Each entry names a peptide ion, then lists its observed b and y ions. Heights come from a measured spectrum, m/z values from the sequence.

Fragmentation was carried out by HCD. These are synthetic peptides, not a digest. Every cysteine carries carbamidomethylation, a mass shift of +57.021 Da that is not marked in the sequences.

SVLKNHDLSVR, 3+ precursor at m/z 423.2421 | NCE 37
175.119 : 46 y1; 187.108 : 37 b2; 274.187 : 7 y2; 361.219 : 39 y3; 363.698 : 34 y6++; 397.711 : 1 b7++; 420.720 : 26 y7++; 474.303 : 100 y4;
484.767 : 26 y8++; 541.309 : 18 y9++; 542.330 : 2 b5; 589.330 : 89 y5; 726.389 : 61 y6; 840.432 : 82 y7; 968.527 : 10 y8

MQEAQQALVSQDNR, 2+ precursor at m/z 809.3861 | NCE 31
175.119 : 20 y1; 260.106 : 64 b2; 289.162 : 53 y2; 389.149 : 40 b3; 404.189 : 13 y3; 460.186 : 22 b4; 532.247 : 13 y4; 588.245 : 9 b5;
619.279 : 100 y5; 716.303 : 5 b6; 718.348 : 58 y6; 787.340 : 7 b7; 831.432 : 55 y7; 902.469 : 65 y8; 1030.528 : 51 y9; 1158.586 : 51 y10;
1229.623 : 42 y11; 1358.666 : 38 y12

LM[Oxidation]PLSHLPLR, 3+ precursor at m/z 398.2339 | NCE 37
175.119 : 56 y1; 193.132 : 5 y3++; 261.127 : 12 b2; 288.203 : 6 y2; 318.203 : 16 y5++; 361.719 : 18 y6++; 385.256 : 100 y3; 418.261 : 3 y7++;
466.787 : 3 y8++; 498.340 : 56 y4; 635.399 : 29 y5; 722.431 : 66 y6; 835.515 : 23 y7; 932.568 : 3 y8

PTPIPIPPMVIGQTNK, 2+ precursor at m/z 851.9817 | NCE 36
147.113 : 2 y1; 199.108 : 20 b2; 261.156 : 3 y2; 296.160 : 8 b3; 362.203 : 5 y3; 409.245 : 13 b4; 490.262 : 2 y4; 494.268 : 8 y9++;
506.297 : 3 b5; 542.795 : 60 y10++; 547.283 : 18 y5; 660.367 : 13 y6; 759.436 : 7 y7; 890.476 : 5 y8; 987.529 : 15 y9; 1084.582 : 100 y10;
1197.666 : 4 y11; 1294.719 : 21 y12

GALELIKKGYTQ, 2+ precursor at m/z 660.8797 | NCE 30
129.066 : 11 b2; 147.076 : 93 y1; 242.150 : 85 b3; 248.124 : 66 y2; 371.193 : 93 b4; 411.187 : 5 y3; 419.245 : 2 y7++; 468.209 : 4 y4;
475.787 : 30 y8++; 484.277 : 70 b5; 537.321 : 2 b10++; 540.308 : 45 y9++; 587.845 : 21 b11++; 596.304 : 59 y5; 596.850 : 100 y10++; 597.361 : 65 b6;
632.369 : 15 y11++; 724.399 : 100 y6; 837.483 : 90 y7; 853.551 : 10 b8; 910.572 : 9 b9; 950.567 : 73 y8; 1073.635 : 19 b10; 1079.609 : 38 y9;
1174.683 : 15 b11; 1192.694 : 6 y10

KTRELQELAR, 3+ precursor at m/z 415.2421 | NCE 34
175.119 : 24 y1; 246.156 : 15 y2; 258.150 : 3 b4++; 314.692 : 7 b5++; 359.240 : 22 y3; 378.722 : 2 b6++; 443.243 : 1 b7++; 488.283 : 28 y4;
499.785 : 3 b8++; 507.788 : 12 y8++; 515.294 : 2 b4; 558.312 : 100 y9++; 616.341 : 9 y5; 729.425 : 4 y6; 858.468 : 4 y7

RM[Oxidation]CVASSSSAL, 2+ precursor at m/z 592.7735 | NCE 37
132.102 : 52 y1; 203.139 : 47 y2; 290.171 : 4 y3; 304.144 : 6 b2; 317.644 : 36 b5++; 361.160 : 25 b6++; 404.676 : 4 b7++; 464.174 : 14 b3;
563.243 : 56 b4; 634.280 : 100 b5; 721.312 : 60 b6; 808.344 : 29 b7; 895.376 : 14 b8; 982.408 : 23 b9; 1053.445 : 14 b10

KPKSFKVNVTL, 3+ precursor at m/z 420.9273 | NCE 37
132.102 : 100 y1; 226.155 : 58 b2; 233.150 : 36 y2; 354.250 : 7 b3; 358.726 : 6 b6++; 408.261 : 8 b7++; 441.282 : 8 b4; 465.282 : 15 b8++;
514.816 : 6 b9++; 545.329 : 1 y5; 588.350 : 25 b5; 716.445 : 12 b6; 815.514 : 12 b7; 929.557 : 5 b8

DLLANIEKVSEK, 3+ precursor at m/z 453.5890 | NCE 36
147.113 : 47 y1; 229.118 : 57 b2; 276.155 : 11 y2; 342.202 : 3 b3; 363.187 : 70 y3; 416.742 : 17 y7++; 462.256 : 60 y4; 473.764 : 33 y8++;
509.282 : 42 y9++; 565.824 : 14 y10++; 590.351 : 56 y5; 719.393 : 100 y6; 832.477 : 52 y7; 946.520 : 40 y8; 1017.557 : 18 y9

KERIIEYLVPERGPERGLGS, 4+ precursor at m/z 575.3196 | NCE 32
320.711 : 3 b5++; 385.232 : 6 b6++; 385.535 : 8 y11+++; 464.752 : 4 y9++; 466.764 : 9 b7++; 523.306 : 11 b8++; 529.273 : 1 y10++; 572.840 : 4 b9++;
577.799 : 100 y11++; 627.333 : 32 y12++; 640.414 : 1 b5; 681.044 : 2 y18+++; 683.875 : 20 y13++; 724.059 : 11 y19+++; 765.407 : 11 y14++; 769.457 : 3 b6;
772.395 : 1 y8; 829.928 : 5 y15++; 932.520 : 2 b7; 1045.604 : 2 b8